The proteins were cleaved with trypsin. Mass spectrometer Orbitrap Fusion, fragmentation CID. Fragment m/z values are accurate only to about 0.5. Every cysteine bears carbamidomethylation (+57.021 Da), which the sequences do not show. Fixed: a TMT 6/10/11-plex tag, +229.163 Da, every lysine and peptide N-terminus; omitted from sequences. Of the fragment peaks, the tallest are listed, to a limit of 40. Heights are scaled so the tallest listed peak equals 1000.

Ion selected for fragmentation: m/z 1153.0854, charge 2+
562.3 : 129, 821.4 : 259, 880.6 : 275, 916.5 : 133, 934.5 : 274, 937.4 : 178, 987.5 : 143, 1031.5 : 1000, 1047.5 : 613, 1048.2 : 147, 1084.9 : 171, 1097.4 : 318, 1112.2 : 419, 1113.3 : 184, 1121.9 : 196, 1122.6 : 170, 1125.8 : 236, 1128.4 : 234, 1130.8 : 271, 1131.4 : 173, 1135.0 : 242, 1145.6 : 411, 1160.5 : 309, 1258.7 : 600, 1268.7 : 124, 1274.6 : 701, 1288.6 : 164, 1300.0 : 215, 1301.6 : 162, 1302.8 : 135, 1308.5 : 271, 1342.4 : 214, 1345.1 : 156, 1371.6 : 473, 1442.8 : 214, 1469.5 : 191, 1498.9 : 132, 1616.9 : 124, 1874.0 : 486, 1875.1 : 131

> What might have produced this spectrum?
TTPCSSAIINPLSTAGNSER
Conf.: near certain
Next best: n/a

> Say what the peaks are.
- y5, 562.3
- y8, 821.4
- b7-H2O or y9-H2O, 916.5
- y9 or b7, 934.5
- y18 2+, 937.4
- y10, 1031.5
- b8, 1047.5
- y11, 1145.6
- b9, 1160.5
- y12, 1258.7
- b10, 1274.6
- y13 or b11, 1371.6
- y14, 1442.8
- y16, 1616.9
- y18, 1874.0
- y18 M+1, 1875.1

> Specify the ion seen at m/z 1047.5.
Ion b8 is the peak at m/z 1047.5: the first 8 residues (TTPCSSAI), charge 1+.

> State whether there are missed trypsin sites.
None were missed.